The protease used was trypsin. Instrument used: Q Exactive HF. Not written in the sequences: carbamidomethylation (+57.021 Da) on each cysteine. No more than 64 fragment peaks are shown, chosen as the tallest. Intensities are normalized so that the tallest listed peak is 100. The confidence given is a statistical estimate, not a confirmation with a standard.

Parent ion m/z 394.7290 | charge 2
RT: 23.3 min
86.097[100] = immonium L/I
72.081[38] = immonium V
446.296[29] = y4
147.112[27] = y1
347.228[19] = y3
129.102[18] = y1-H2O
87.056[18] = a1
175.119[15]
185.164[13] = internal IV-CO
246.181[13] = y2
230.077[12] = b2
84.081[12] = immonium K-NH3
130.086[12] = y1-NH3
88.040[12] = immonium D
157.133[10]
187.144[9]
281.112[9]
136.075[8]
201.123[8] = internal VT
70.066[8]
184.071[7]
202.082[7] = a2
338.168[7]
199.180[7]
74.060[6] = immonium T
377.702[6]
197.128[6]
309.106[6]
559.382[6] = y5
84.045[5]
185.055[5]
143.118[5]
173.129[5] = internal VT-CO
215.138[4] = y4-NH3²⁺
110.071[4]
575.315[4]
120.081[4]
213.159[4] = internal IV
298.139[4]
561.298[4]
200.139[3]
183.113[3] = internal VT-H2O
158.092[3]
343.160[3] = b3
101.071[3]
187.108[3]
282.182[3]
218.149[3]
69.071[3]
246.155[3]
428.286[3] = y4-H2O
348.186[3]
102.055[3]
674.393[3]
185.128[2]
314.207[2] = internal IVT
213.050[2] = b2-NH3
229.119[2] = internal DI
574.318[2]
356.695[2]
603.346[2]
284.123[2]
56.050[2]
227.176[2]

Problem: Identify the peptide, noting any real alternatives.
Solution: NDIVTVK, probability 98%

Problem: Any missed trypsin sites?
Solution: Zero.